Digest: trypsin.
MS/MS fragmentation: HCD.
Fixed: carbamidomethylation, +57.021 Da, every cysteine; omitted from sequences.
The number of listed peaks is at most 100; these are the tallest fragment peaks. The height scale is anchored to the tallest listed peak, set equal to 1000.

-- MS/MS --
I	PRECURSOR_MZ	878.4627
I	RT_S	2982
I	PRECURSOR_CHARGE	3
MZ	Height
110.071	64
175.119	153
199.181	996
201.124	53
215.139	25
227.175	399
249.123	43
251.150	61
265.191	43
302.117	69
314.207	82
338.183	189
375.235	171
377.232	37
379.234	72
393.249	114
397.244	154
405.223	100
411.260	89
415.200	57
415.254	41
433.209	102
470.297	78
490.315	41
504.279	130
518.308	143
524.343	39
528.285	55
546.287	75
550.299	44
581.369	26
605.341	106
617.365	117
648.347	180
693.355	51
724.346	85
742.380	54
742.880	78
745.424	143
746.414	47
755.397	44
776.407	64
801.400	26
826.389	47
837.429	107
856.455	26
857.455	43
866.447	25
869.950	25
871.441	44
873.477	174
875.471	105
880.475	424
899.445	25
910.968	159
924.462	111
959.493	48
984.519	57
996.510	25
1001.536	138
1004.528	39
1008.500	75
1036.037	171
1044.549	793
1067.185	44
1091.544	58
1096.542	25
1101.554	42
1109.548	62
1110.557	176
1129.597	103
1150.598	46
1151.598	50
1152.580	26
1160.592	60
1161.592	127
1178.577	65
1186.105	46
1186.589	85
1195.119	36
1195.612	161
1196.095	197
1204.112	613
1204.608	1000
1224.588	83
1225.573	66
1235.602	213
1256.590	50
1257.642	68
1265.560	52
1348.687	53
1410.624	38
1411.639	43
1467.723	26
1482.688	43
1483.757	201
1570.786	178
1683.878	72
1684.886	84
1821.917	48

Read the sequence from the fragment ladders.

The precursor ion at m/z 878.4627 carries charge 3+, so its neutral mass is 2632.366 Da.

We read the y series from the C-terminus, starting from water plus a proton (19.018):
y1 175.119: +156.101 = R
y3 375.235: +200.116 = a gap that fits L/I + S, or T + V (order open)
y4 504.279: +129.044 = maybe E
y5 617.365: +113.086 = L/I
y6 745.424: +128.059 = Q
y7 873.477: +128.053 = Q
y8 1001.536: +128.059 = Q
y9 1129.597: +128.061 = Q
y10 1257.642: +128.045 = Q
y12 1483.757: +226.115 = a gap that fits E + P (order open)
y13 1570.786: +87.029 = S
y14 1683.878: +113.092 = L/I
MH+ - last y ion: 949.50 = a stretch of undetermined residues

b ladder (N-terminus first), start = proton (1.007):
b2 227.175: +226.168 = maybe L/I + L/I
b3 314.207: +87.032 = S
b4 415.254: +101.047 = T
b5 546.287: +131.033 = M

Between the cleavages of b 546.287 and y 1683.878, by the precursor mass: 404.22 = a stretch of undetermined residues

Partial sequence: <gap 226.168>STM<gap 404.22>LS<gap 226.115>QQQQQL<gap 129.044><gap 200.116>R. Read L as L or I.

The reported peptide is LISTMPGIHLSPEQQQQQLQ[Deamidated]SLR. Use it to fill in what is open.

Gap 226.168 -> LI (226.168)
Gap 404.22 -> PGIH (404.217)
Gap 226.115 -> PE (226.095)
Gap 129.044 -> Q[Deamidated] (129.043)
Gap 200.116 -> SL (200.116)
Its calculated mass is 2632.364 Da, and the precursor gives 2632.366.

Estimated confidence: very strong
Identified fragments: 110.071 imm(H), 175.119 y1, 199.181 a2, 201.124 internal IS, 227.175 b2, 251.150 internal IH, 314.207 b3, 338.183 internal HLS, 375.235 y3, 397.244 b4-H2O, 405.223 internal PGIH, 415.254 b4, 433.209 internal ISTM, 504.279 y4, 518.308 internal PGIHL, 528.285 b5-H2O, 546.287 b5, 605.341 internal PGIHLS, 617.365 y5, 742.380 y12^2, 742.880 y12^2 iso1, 745.424 y6, 856.455 y7-NH3, 873.477 y7, 910.968 y15^2, 984.519 y8-NH3, 1001.536 y8, 1036.037 y18-NH3^2, 1044.549 y18^2, 1101.554 y19-NH3^2, 1129.597 y9, 1151.598 y20-H2O^2, 1160.592 y20^2, 1195.119 y21-H2O^2, 1195.612 y21-NH3^2, 1204.112 y21^2, 1204.608 y21^2 iso1, 1257.642 y10, 1483.757 y12, 1570.786 y13, 1683.878 y14, 1684.886 y14 iso1